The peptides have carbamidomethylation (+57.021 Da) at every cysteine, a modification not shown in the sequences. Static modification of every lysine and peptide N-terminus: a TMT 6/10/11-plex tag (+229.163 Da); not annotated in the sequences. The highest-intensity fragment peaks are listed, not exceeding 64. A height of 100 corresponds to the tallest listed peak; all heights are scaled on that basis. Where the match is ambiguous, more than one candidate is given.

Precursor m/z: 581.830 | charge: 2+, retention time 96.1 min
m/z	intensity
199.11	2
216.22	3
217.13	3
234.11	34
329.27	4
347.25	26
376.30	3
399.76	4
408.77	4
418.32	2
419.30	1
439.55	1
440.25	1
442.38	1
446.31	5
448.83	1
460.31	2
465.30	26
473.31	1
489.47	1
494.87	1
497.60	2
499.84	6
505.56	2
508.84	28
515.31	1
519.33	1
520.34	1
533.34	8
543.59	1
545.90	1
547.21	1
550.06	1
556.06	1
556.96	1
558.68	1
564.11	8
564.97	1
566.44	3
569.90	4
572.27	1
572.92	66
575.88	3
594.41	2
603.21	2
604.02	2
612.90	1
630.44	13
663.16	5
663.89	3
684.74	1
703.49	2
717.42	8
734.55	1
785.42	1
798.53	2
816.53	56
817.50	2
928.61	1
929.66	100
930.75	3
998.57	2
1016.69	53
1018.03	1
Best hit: TEGLSVLSQ
Estimated confidence: confident, 99%
Modifications: only the fixed ones
Molecular formula: C47[13C]4H88N11[15N]O18
Calculated mass: 1161.6444 Da
Cleavages seen: 5 of 8
Specificity: one end was not made by the enzyme
Annotation: 216.22 y2-18; 217.13 y2-17; 234.11 y2; 329.27 y3-18; 347.25 y3; 446.31 y4; 533.34 y5; 572.92 precursor-18^2+; 630.44 b4; 717.42 b5; 816.53 b6; 817.50 b6 isotope; 929.66 b7; 930.75 b7 isotope; 1016.69 b8

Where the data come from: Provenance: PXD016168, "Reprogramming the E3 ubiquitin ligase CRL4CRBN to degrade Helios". The sample originates from Homo sapiens. Recorded for this sample: run type: fraction series; strain: Jurkat; material: cells; health: T-cell acute lymphoblastic leukemia cell line; time: 4 hours; tmt channels: vehicle (DMSO) x3, ALV1 1 µM, ALV2 1 µM; fraction: 14. Proteins were subjected to digestion with trypsin. Spectra were acquired by CID fragmentation; the instrument was Orbitrap Fusion Lumos. Fragments were measured at unit resolution, so match them within 0.5 m/z.